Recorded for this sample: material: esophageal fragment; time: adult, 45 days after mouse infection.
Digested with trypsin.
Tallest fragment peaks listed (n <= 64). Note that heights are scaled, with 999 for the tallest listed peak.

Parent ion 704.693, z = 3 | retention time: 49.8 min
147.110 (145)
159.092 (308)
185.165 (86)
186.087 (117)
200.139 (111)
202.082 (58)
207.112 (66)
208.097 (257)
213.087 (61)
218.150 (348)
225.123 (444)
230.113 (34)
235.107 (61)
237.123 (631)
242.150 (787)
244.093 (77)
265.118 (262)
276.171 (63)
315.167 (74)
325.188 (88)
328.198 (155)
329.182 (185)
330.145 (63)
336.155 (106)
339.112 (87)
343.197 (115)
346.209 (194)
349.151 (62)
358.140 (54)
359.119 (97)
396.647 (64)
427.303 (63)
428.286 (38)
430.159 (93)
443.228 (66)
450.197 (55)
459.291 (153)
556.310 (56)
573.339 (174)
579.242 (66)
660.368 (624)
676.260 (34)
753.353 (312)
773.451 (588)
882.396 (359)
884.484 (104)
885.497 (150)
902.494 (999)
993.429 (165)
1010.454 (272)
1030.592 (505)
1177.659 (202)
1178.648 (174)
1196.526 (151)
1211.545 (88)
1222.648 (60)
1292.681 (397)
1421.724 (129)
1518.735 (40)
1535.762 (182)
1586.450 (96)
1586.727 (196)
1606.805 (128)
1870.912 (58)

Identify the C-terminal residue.
Lysine (K).

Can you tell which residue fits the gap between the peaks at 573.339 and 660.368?
The residue mass of serine (S) is 87.032, which matches the gap of 87.029.

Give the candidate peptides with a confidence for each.
LQTYANEDFKELSNLQAK
Confidence: 99%

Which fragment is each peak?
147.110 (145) y_1
159.092 (308) ?
185.165 (86) ?
186.087 (117) AN internal
200.139 (111) y_2-18
202.082 (58) SN internal
207.112 (66) YA-28 internal
208.097 (257) ?
213.087 (61) ?
218.150 (348) y_2
225.123 (444) b_2-17
230.113 (34) QT internal
235.107 (61) YA internal
237.123 (631) TY-28 internal
242.150 (787) b_2
244.093 (77) NE internal
265.118 (262) TY internal
276.171 (63) FK internal
315.167 (74) LSN internal
325.188 (88) b_3-18
328.198 (155) y_3-18
329.182 (185) y_3-17
330.145 (63) ?
336.155 (106) TYA internal
339.112 (87) ?
343.197 (115) b_3
346.209 (194) y_3
349.151 (62) YAN internal
358.140 (54) ?
359.119 (97) NED internal
396.647 (64) ?
427.303 (63) ?
428.286 (38) ?
430.159 (93) ANED internal
443.228 (66) SNLQ internal
450.197 (55) TYAN internal
459.291 (153) y_4
556.310 (56) y_5-17
573.339 (174) y_5
579.242 (66) ?
660.368 (624) y_6
676.260 (34) ?
753.353 (312) ?
773.451 (588) y_7
882.396 (359) ?
884.484 (104) y_8-18
885.497 (150) ?
902.494 (999) y_8
993.429 (165) ?
1010.454 (272) ?
1030.592 (505) y_9
1177.659 (202) y_10
1178.648 (174) ?
1196.526 (151) ?
1211.545 (88) ?
1222.648 (60) ?
1292.681 (397) y_11
1421.724 (129) y_12
1518.735 (40) y_13-17
1535.762 (182) y_13
1586.450 (96) ?
1586.727 (196) ?
1606.805 (128) y_14
1870.912 (58) y_16